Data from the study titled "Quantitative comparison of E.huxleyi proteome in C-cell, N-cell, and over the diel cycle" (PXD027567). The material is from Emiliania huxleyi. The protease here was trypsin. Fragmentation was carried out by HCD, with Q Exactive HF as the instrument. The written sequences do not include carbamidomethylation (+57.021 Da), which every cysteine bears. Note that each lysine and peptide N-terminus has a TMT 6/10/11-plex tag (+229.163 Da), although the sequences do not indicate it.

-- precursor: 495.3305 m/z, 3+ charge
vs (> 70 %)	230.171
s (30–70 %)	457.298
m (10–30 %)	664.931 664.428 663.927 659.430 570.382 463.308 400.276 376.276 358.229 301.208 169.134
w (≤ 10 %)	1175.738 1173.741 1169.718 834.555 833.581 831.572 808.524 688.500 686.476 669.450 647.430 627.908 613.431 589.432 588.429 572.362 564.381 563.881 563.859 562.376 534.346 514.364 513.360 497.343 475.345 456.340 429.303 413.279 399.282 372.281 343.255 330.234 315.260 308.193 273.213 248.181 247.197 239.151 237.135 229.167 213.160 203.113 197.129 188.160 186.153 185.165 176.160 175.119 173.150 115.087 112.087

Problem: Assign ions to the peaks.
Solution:
  376.276 y1
  463.308 y2
  562.376 y3
  659.430 y4
  563.881 y8(2+)
  358.229 b1
  457.298 b2
  570.382 b3
  669.450 b4
  413.279 b5(2+)
  808.524 b5-NH3
  330.234 a1
  429.303 a2
  112.087 immonium R-NH3
  230.171 cleaved tag
  564.381 y8(2+)+i

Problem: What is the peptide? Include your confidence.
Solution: QVLVRPVSK, almost certain